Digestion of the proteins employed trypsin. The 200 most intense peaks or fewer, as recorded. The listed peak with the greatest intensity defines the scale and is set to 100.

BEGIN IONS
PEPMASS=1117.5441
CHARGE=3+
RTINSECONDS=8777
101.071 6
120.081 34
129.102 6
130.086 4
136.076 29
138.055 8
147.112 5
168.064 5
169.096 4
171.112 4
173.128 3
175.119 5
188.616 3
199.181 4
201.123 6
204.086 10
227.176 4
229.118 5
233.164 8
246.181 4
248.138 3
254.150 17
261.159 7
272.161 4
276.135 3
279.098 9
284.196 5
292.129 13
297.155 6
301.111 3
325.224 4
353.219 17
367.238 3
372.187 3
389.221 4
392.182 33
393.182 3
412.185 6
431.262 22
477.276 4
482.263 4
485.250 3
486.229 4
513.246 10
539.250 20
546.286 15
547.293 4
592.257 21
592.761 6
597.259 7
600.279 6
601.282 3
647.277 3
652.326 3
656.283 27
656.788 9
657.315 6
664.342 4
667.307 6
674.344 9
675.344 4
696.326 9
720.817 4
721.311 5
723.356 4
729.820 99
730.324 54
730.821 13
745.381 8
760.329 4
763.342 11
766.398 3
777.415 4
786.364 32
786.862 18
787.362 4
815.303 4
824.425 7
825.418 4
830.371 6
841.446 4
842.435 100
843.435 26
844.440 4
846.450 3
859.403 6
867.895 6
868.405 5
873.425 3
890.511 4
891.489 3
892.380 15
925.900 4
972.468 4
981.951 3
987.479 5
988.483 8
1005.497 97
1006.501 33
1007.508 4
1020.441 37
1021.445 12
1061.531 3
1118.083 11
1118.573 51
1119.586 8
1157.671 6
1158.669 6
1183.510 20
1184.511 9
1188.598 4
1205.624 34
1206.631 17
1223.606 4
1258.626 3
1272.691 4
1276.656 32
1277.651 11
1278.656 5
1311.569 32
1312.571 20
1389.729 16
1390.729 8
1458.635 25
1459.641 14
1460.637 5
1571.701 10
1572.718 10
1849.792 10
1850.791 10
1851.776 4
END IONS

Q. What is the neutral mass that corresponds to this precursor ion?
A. That works out to 3349.610 Da: (m/z − 1.00728) × 3.

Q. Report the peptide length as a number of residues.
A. Length: 29 residues.

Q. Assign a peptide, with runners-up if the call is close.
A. PGVVC[+57.0215]SYEQYQFLYDIIASIYPAQNGQVK
Posterior probability: 90%

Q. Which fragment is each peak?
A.
- immonium Q, 101.071
- immonium F, 120.081
- y1-H2O, 129.102
- y1-NH3, 130.086
- immonium Y, 136.076
- y1, 147.112
- y2, 246.181
- b3, 254.150
- int(IAS), 272.161
- int(PAQ), 297.155
- a4, 325.224
- b4, 353.219
- int(LYD), 392.182
- int(LYD) isotope, 393.182
- y4, 431.262
- a5, 485.250
- b5, 513.246
- int(FLYD), 539.250
- b6, 600.279
- b6 isotope, 601.282
- b7, 763.342
- y8-NH3, 824.425
- y8, 841.446
- b8, 892.380
- y9-NH3, 987.479
- b9, 1020.441
- b9 isotope, 1021.445
- b10, 1183.510
- b10 isotope, 1184.511
- y12-NH3, 1258.626
- b11, 1311.569
- b11 isotope, 1312.571
- b12, 1458.635
- b12 isotope, 1459.641
- b12 2nd isotope, 1460.637
- b13, 1571.701
- b15, 1849.792
- b15 isotope, 1850.791

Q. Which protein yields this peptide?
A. Receptor-type tyrosine-protein phosphatase C (Ptprc, P06800), residues 1197 to 1225.

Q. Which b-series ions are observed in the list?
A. b3, b4, b5, b6, b7, b8, b9, b10, b11, b12, b13 and b15.

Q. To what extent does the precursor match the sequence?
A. The error is -6.7 ppm, given a calculated m/z of 1117.5516.